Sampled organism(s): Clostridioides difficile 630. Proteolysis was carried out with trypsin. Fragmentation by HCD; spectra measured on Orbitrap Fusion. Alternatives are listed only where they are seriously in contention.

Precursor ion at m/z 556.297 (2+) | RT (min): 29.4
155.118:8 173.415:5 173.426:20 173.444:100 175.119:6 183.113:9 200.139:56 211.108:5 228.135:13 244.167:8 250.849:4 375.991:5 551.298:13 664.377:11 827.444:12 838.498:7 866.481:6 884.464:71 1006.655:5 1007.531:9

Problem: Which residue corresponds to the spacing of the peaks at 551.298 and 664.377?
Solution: The separation is 113.079, consistent with leucine or isoleucine (L/I) at residue mass 113.084.

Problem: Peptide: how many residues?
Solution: The peptide has 9 residues.

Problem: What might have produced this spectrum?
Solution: NIGYIQFTR, 99%

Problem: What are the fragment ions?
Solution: 175.12 (y1 +R), 551.30 (y4 +QFT), 664.38 (y5 +I), 827.44 (y6 +Y), 884.46 (y7 +G), 228.14 (b2 +NI), 211.11 (b2-NH3), 200.14 (a2)

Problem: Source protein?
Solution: Transcriptional regulator, LacI family (CD630_06830, Q189M9), residues 189 to 197.

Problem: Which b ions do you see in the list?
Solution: b2.